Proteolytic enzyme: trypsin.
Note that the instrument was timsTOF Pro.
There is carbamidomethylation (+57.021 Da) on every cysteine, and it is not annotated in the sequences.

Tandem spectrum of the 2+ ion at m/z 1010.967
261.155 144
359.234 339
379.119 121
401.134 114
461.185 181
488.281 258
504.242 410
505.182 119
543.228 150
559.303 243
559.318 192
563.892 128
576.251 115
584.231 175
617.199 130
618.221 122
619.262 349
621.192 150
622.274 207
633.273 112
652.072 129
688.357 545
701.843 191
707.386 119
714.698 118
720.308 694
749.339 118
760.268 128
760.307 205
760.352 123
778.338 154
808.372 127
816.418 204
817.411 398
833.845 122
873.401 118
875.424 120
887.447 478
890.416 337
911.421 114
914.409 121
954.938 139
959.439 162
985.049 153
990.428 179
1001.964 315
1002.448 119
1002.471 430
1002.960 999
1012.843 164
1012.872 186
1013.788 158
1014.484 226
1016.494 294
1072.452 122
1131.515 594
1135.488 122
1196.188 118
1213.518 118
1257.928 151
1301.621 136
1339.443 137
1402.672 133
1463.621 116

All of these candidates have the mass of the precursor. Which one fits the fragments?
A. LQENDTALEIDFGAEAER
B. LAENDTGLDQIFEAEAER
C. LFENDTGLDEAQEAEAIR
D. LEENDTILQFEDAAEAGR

C

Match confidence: secure
Annotation:
- 261.155: b2
- 359.234: y3
- 488.281: y4
- 504.242: b4
- 559.318: y5
- 619.262: b5
- 688.357: y6
- 701.843: y13^2+
- 720.308: b6
- 760.307: b7-NH3
- 816.418: y7
- 873.401: b8-NH3
- 887.447: y8
- 890.416: b8
- 1001.964: prec-H2O^2+
- 1002.471: prec-NH3^2+
- 1016.494: y9
- 1131.515: y10
- 1301.621: y12
- 1402.672: y13